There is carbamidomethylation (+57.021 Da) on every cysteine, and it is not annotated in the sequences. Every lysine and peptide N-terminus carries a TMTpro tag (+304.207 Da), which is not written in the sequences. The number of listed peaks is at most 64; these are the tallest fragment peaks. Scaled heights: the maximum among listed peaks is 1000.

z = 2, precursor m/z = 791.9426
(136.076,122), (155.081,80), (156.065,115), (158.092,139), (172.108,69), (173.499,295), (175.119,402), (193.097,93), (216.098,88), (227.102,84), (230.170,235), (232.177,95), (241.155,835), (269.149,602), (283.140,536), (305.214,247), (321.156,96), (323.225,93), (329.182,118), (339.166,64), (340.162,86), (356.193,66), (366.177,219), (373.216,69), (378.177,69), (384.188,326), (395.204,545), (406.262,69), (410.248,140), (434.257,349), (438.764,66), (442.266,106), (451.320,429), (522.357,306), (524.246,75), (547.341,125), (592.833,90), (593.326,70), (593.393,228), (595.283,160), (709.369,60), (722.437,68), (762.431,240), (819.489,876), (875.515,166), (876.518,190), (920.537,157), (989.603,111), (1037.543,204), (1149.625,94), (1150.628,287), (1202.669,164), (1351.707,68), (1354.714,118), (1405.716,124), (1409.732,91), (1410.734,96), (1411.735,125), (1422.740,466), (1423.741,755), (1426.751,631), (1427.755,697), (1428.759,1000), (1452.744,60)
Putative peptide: EISQLIAEGYR
Match confidence: near certain
Precursor error: +1.2 ppm; Intensity explained: 20%; Bonds covered: 8 of 10
Explained peaks:
- Imm-Y, 136.076
- y1-NH3, 158.092
- y1, 175.119
- cleaved tag, 305.214
- y2-NH3, 321.156
- y3-NH3, 378.177
- y3, 395.204
- a1, 406.262
- b1, 434.257
- y4, 524.246
- b2, 547.341
- y5, 595.283
- b4, 762.431
- b5, 875.515
- y10, 1149.625

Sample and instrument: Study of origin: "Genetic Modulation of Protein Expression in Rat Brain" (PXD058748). Source organism: Rattus norvegicus. Digestion protease: trypsin. The instrument was Orbitrap Fusion, and the fragmentation method was HCD.